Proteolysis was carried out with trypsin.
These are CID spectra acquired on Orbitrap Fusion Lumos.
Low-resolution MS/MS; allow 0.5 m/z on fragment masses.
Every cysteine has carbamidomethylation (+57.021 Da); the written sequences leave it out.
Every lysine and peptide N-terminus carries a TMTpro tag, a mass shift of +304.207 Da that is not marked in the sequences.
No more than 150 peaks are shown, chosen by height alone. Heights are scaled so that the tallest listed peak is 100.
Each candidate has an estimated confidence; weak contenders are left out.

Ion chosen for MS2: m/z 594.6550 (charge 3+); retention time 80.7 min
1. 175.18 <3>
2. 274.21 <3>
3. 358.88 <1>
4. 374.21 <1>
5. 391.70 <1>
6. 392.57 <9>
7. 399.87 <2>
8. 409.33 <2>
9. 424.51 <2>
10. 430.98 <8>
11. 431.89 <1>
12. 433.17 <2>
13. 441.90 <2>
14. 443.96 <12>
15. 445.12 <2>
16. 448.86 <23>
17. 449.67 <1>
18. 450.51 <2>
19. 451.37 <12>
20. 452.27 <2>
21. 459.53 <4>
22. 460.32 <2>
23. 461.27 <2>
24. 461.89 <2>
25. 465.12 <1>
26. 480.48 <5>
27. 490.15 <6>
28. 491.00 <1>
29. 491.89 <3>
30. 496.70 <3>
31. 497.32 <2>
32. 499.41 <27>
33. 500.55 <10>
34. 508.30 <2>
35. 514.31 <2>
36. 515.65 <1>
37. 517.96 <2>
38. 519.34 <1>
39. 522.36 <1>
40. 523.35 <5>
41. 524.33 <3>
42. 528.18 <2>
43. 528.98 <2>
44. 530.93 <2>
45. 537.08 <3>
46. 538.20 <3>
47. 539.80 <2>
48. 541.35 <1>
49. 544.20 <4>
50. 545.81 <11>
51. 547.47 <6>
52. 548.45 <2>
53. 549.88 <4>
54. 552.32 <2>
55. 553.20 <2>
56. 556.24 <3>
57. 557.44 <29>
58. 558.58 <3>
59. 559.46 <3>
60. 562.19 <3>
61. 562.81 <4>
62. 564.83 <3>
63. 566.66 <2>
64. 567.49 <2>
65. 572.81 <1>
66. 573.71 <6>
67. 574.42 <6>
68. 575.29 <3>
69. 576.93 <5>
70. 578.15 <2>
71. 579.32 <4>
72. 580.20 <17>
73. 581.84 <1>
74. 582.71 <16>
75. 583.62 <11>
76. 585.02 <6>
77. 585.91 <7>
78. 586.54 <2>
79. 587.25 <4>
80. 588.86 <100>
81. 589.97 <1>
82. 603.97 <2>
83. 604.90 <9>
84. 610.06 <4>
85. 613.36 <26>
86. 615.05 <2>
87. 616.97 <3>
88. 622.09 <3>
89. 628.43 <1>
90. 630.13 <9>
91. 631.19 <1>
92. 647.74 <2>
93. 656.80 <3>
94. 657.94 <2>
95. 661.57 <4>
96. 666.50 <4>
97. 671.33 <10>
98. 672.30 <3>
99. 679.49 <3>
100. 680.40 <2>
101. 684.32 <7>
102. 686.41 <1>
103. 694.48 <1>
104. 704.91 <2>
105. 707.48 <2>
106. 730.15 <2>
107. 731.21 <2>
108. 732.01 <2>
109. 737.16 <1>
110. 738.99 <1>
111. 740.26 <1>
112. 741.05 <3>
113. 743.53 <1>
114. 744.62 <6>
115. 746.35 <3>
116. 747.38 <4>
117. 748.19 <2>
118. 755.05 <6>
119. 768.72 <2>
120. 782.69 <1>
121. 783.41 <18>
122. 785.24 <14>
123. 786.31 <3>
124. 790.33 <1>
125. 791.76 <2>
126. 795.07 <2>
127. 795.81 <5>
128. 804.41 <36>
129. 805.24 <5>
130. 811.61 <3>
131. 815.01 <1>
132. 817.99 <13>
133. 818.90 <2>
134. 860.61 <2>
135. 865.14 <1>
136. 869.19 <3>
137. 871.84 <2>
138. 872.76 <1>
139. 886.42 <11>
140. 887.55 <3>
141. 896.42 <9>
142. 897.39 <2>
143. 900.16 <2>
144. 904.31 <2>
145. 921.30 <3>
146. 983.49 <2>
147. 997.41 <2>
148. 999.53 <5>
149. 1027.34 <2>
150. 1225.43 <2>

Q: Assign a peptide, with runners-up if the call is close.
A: SEYVITNNPWVR
Certainty: almost certain, 99%

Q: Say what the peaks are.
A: y(1)+ at 175.18, y(2)+ at 274.21, y(7)++ at 443.96, b(5)++ at 448.86, b(6)++ at 499.41, y(9)++ at 549.88, b(7)++ at 556.24, y(4)+ at 557.44, y(4)+ isotope at 558.58, precursor-H2O+++ at 588.86, b(8)++ at 613.36, y(5)+ at 671.33, y(5)+ isotope at 672.30, b(3)+ at 684.32, b(4)+ at 783.41, y(6)+ at 785.24, y(6)+ isotope at 786.31, b(11)++ at 804.41, y(7)+ at 886.42, y(7)+ isotope at 887.55, b(5)+ at 896.42, b(5)+ isotope at 897.39, y(8)+ at 999.53

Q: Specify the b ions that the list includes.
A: b3, b4, b5, b6, b7, b8 and b11.

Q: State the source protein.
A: NBAS subunit of NRZ tethering complex (NBAS, A2RRP1), residues 2188 to 2199.